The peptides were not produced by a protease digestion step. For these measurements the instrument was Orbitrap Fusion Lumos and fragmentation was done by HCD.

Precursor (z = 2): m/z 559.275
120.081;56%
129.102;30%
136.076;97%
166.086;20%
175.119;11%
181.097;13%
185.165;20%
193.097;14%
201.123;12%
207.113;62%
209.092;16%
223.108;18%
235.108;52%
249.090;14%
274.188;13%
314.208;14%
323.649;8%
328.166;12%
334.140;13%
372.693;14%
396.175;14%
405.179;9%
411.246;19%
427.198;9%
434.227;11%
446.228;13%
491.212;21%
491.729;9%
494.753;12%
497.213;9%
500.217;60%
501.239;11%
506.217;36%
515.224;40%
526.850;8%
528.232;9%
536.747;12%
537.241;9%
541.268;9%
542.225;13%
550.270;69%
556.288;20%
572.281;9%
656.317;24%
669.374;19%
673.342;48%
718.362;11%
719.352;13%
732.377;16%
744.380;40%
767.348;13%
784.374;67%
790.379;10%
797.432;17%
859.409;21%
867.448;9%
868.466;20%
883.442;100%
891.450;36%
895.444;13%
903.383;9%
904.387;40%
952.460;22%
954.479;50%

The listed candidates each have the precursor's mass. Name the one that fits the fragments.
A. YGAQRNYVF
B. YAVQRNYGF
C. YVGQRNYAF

The answer is B.

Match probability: 99%
Ion assignments:
m/z 120.081: imm. F
m/z 136.076: imm. Y
m/z 166.086: y1
m/z 207.113: a2
m/z 223.108: y2
m/z 235.108: b2
m/z 500.217: y4
m/z 550.270: parent-H2O 2+
m/z 656.317: y5
m/z 732.377: b6
m/z 767.348: y6-NH3
m/z 784.374: y6
m/z 867.448: a7
m/z 883.442: y7
m/z 895.444: b7
m/z 952.460: b8
m/z 954.479: y8